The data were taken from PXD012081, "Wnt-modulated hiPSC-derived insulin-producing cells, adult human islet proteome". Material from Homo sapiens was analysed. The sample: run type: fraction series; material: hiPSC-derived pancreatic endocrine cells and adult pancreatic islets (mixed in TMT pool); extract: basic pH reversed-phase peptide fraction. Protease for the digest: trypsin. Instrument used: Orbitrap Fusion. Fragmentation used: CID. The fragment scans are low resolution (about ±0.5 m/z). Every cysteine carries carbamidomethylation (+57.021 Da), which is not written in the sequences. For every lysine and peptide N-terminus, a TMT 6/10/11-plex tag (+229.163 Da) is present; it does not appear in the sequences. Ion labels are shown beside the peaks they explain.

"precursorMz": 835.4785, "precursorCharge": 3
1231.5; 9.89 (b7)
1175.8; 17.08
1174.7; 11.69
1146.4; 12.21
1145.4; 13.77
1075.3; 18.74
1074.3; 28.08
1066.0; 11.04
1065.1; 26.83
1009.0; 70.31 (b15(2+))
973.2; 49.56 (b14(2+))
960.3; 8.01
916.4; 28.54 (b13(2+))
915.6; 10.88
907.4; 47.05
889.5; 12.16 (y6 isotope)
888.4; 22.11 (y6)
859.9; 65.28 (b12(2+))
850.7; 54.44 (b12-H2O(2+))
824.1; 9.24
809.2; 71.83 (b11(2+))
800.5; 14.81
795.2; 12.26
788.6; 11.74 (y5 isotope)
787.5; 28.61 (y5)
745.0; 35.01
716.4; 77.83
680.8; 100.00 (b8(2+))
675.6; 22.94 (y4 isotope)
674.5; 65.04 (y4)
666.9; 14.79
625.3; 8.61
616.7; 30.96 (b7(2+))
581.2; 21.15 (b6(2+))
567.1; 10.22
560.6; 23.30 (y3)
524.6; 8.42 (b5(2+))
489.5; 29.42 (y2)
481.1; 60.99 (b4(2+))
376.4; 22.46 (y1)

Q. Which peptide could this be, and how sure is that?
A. EKEDSLAQAGETINALK (confidence 0.99)

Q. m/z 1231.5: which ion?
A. For m/z 1231.5, the assignment is b7: the first 7 residues (EKEDSLA), charge 1+.

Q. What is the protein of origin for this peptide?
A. Mitotic spindle assembly checkpoint protein MAD1 (MAD1L1, Q9Y6D9), residues 147 to 163.

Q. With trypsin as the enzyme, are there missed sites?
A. Yes, 1: after K2.

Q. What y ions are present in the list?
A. y1, y2, y3, y4, y5 and y6.